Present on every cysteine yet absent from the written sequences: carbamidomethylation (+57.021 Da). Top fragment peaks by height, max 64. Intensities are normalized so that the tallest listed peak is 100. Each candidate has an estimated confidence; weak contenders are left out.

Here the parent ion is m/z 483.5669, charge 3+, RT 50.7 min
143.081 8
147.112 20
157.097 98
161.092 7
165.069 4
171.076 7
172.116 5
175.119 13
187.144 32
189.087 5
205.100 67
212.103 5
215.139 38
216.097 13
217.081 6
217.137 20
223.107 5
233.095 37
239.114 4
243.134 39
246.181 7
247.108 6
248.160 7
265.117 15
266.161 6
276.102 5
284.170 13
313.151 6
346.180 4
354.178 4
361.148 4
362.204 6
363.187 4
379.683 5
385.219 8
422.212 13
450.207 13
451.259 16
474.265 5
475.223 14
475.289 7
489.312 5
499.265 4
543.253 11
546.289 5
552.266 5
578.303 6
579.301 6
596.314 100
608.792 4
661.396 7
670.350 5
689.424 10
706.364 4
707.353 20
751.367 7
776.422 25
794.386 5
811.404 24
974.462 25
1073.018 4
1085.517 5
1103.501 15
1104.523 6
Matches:
1. TMIEYSQPNTHK | high, 99%
PTMs: none
Formula: C62H97N17O21S
Monoisotopic mass: 1447.6766 Da
Mass error: +1.6 ppm
Bond coverage: 9 of 11
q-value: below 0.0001
Source protein: Arginine--tRNA ligase (argS, Q6MLI2)
Neutral mass: 1447.679 Da
Peaks accounted for: y1 = 147.112; a2 = 205.100; int(PN) = 212.103; int(IE-CO) = 215.139; int(SQ) = 216.097; b2 = 233.095; int(TH) = 239.114; int(IE) = 243.134; y2-H2O = 266.161; y2 = 284.170; int(SQP) = 313.151; b3 = 346.180; y6-NH3^2 = 354.178; y3 = 385.219; int(PNTH) = 450.207; b4 = 475.223; y4 = 499.265; y9-H2O^2 = 543.253; y9^2 = 552.266; y5-H2O = 578.303; y5 = 596.314; y10^2 = 608.792; y6-H2O = 706.364; y6-NH3 = 707.353; y7-NH3 = 794.386; y7 = 811.404; y8 = 974.462; y9-H2O = 1085.517; y9 = 1103.501

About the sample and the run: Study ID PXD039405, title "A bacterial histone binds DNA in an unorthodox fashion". Sample conditions: organism: Bdellovibrio bacteriovorus; material: cells; extract: whole cell extract; method: Q Exactive, HCD, 120 min gradient. Peptides were produced with trypsin as the protease. Spectra were acquired by HCD fragmentation.